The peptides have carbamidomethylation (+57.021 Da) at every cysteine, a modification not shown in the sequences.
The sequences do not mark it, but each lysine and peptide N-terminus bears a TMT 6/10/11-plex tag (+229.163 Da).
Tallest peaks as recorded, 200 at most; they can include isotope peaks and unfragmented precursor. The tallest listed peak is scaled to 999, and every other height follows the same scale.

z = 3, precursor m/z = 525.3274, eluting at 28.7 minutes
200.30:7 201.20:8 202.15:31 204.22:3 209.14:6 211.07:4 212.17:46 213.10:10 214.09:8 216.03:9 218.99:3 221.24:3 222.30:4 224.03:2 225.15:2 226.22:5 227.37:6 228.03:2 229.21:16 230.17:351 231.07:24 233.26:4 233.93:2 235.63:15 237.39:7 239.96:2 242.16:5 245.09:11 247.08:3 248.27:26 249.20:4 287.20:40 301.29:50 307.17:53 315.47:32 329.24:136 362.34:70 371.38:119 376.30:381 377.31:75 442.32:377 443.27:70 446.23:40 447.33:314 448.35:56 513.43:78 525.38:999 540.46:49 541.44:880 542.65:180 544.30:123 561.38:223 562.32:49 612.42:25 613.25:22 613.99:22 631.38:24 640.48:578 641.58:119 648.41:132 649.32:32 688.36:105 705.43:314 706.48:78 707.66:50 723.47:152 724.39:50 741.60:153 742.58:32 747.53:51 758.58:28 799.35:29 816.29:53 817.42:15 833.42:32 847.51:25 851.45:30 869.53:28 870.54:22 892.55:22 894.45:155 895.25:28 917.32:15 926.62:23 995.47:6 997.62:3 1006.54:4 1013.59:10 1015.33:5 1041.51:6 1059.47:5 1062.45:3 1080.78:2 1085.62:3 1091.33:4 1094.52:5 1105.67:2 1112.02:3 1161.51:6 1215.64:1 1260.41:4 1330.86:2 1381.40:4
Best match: VLVVTQGSNAK (0.99)
Formula: C64[13C]8H126N16[15N]2O20; Calculated monoisotopic mass: 1572.9605 Da; Precursor mass error: -0.1 ppm; Share of listed intensity explained: 64%; Bond coverage: 10 of 10; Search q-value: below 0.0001; From protein: Complement C3 (C3, P01027); Location: 388-398
Peak assignments: y(1)+ at 376.30, y(2)+ at 447.33, y(3)+ at 561.38, y(4)+ at 648.41, y(5)+ at 705.43, y(6)+ at 833.42, b(1)+ at 329.24, b(2)+ at 442.32, b(3)+ at 541.44, b(4)+ at 640.48, b(5)+ at 741.60, b(5)++ at 371.38, b(6)+ at 869.53, b(7)+ at 926.62, y(3)-NH3+ at 544.30, y(4)-NH3+ at 631.38, y(5)-NH3+ at 688.36, b(5)-H2O+ at 723.47, b(5)-H2O++ at 362.34, a(1)+ at 301.29, a(3)+ at 513.43, y(1)+ M+1 at 377.31, b(2)+ M+1 at 443.27, y(2)+ M+1 at 448.35, y(3)+ M+1 at 562.32, b(4)+ M+1 at 641.58, y(4)+ M+1 at 649.32, y(5)+ M+1 at 706.48, b(5)-H2O+ M+1 at 724.39, b(5)+ M+1 at 742.58

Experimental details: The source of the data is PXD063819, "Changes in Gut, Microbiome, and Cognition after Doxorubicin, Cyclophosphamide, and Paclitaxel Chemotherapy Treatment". Organism(s): Mus musculus. The proteins underwent trypsin digestion. Acquisition instrument: Orbitrap Eclipse. Fragment m/z values are accurate only to about 0.5.